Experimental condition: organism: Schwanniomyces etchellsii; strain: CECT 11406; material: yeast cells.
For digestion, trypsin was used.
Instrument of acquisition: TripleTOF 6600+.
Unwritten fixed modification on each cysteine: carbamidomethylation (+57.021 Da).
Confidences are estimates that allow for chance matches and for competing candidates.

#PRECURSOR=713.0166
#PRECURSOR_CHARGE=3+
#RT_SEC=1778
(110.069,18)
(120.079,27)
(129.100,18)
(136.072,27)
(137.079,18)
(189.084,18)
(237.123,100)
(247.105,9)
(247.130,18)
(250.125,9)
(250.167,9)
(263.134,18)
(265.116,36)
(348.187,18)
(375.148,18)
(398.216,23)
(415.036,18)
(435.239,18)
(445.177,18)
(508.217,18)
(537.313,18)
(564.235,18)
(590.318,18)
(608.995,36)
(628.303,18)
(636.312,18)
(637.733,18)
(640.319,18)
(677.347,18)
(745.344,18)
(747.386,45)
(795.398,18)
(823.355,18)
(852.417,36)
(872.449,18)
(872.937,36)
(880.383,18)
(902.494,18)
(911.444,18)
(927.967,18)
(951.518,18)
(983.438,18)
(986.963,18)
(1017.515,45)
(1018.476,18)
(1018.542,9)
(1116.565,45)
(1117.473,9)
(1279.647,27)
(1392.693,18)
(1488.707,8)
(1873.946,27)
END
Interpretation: TYEYSTLYVDYQHLVSR (confidence 0.90)
PTMs: none | Molecular formula: C98H141N23O31 | Error: +5.4 ppm | Bond coverage: 9 of 16 | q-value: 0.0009 | Residues whose order the peaks leave open: Y4-S5, Y11-R17
Peaks accounted for:
ion	m/z
a2	237.123
y12^2	747.386
y8	1017.515
y9	1116.565
b2	265.116
imm(Y)	136.072
y10	1279.647
imm(H)	110.069
y10^2	640.319
b13-H2O^2	823.355
y14^2	872.449
b14-NH3^2	880.383
y7	902.494
y15-H2O^2	927.967
y16^2	1018.476
y11	1392.693
b2-H2O	247.105